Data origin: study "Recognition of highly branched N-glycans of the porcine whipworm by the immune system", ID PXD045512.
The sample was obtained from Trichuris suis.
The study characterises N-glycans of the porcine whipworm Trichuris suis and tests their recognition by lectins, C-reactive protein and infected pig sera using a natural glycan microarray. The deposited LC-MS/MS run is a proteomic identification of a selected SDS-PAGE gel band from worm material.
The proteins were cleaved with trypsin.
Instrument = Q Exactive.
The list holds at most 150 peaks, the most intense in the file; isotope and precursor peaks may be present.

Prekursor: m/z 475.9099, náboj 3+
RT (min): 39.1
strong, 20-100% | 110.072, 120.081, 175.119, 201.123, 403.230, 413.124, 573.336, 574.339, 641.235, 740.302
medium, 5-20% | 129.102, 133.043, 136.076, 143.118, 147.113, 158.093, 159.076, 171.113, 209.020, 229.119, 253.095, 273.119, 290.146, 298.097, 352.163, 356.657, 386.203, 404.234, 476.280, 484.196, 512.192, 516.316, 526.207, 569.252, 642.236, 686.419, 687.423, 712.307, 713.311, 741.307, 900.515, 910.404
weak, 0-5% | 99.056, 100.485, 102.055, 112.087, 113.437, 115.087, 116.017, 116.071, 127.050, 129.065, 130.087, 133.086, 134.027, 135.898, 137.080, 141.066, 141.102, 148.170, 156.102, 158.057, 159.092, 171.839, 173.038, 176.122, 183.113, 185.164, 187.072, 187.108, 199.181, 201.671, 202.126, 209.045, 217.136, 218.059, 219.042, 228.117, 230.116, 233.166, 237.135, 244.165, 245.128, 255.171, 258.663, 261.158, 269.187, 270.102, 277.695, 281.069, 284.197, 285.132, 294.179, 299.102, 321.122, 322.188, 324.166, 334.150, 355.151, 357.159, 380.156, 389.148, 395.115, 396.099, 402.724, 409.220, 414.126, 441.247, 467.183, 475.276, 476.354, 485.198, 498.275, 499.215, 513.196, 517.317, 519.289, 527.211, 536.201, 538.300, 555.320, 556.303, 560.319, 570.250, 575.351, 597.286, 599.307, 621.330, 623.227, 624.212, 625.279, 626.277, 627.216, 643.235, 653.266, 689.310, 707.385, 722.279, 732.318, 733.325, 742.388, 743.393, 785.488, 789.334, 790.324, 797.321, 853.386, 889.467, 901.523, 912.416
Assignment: DIC[Carbamidomethyl]HDVLGLLDR, probability 99%
PTMs: carbamidomethylation on C3
Chemical formula: C60H100N18O20S
Theoretical neutral mass: 1424.7082 Da
Backbone bonds with an ion: 10 of 11
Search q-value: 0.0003
Measured neutral mass: 1424.708 Da
Assignments: {"110.072": "immonium H", "112.087": "immonium R-NH3", "133.043": "immonium C(cam)", "143.118": "internal LG-CO", "158.093": "y1-NH3", "171.113": "internal LG", "175.119": "y1", "176.122": "y1 M+1", "201.123": "a2", "202.126": "a2 M+1", "229.119": "b2", "253.095": "internal HD", "258.663": "y4(2+)", "270.102": "internal C[Carbamidomethyl]H-CO", "273.119": "y2-NH3", "284.197": "internal LGL", "290.146": "y2", "298.097": "internal C[Carbamidomethyl]H", "299.102": "internal C[Carbamidomethyl]H M+1", "321.122": "b5(2+)", "352.163": "internal HDV", "386.203": "y3-NH3", "389.148": "b3", "403.230": "y3", "404.234": "y3 M+1", "413.124": "internal C[Carbamidomethyl]HD", "414.126": "internal C[Carbamidomethyl]HD M+1", "512.192": "internal C[Carbamidomethyl]HDV", "513.196": "internal C[Carbamidomethyl]HDV M+1", "516.316": "y4", "517.317": "y4 M+1", "519.289": "y9(2+)", "526.207": "b4", "527.211": "b4 M+1", "555.320": "y5-H2O", "556.303": "y5-NH3", "573.336": "y5", "574.339": "y5 M+1", "599.307": "y10(2+)", "623.227": "b5-H2O", "641.235": "b5", "642.236": "b5 M+1", "643.235": "b5 M+2", "686.419": "y6", "687.423": "y6 M+1", "712.307": "a6", "713.311": "a6 M+1", "740.302": "b6", "741.307": "b6 M+1", "785.488": "y7", "853.386": "b7", "900.515": "y8", "901.523": "y8 M+1", "910.404": "b8"}